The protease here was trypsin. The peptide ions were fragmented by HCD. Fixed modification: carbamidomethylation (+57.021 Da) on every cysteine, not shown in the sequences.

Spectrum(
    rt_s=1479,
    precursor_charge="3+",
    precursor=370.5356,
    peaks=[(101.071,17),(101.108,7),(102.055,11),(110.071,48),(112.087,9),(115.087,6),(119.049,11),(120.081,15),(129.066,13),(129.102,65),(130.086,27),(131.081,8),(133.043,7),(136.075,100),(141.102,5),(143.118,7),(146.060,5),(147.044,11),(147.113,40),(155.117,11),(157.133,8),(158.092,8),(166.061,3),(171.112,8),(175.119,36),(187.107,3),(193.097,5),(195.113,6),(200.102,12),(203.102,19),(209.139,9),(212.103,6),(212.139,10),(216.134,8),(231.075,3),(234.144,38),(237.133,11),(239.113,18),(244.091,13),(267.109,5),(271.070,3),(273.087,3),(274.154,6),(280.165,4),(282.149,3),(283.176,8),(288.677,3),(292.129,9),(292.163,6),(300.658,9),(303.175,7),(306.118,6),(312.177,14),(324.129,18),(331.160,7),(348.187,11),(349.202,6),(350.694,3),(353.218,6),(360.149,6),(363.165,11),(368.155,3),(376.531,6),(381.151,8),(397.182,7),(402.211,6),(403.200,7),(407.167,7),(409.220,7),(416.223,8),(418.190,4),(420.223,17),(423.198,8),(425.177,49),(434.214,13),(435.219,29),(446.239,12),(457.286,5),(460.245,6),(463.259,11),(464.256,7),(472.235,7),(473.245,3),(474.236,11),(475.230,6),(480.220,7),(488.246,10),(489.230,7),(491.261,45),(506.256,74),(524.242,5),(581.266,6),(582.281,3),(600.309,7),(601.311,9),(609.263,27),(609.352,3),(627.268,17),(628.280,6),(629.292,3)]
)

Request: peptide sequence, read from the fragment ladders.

The precursor at m/z 370.5356, charge 3+, has a neutral mass of 1108.585 Da.

For the y series, read from the C-terminus and start from water plus a proton (19.018):
y1 147.113: +128.095 = K
y2 234.144: +87.031 = S
y3 348.187: +114.043 = N
y4 435.219: +87.032 = S
y5 506.256: +71.037 = A
Last y ion to MH+: 603.34 = unidentified residues

b ladder, read from the N-terminal end, beginning with a proton (1.007):
b2 292.163: +291.156 = a gap that may be K + Y (this step gives no order)
b3 420.223: +128.060 = Q
b4 491.261: +71.038 = A

Joining the ladders at b 491.261 and y 506.256: 113.08 = L/I

These steps get as far as {291.156}QALASNSK, leaving the gaps open. L is written for L/I.

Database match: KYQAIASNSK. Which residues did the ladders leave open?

- KY: calculated 291.158, observed 291.156
Peptide mass: 1108.588 Da (calculated).

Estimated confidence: very high
Identified fragments: {"147.113": "y1", "234.144": "y2", "348.187": "y3", "435.219": "y4", "506.256": "y5", "292.163": "b2", "420.223": "b3", "491.261": "b4", "129.102": "y1-H2O", "130.086": "y1-NH3", "216.134": "y2-H2O", "331.160": "y3-NH3", "418.190": "y4-NH3", "488.246": "y5-H2O", "489.230": "y5-NH3", "274.154": "b2-H2O", "402.211": "b3-H2O", "403.200": "b3-NH3", "473.245": "b4-H2O", "474.236": "b4-NH3", "101.108": "a1", "360.149": "int. ASNS", "363.165": "int. YQA", "101.071": "immonium Q", "136.075": "immonium Y"}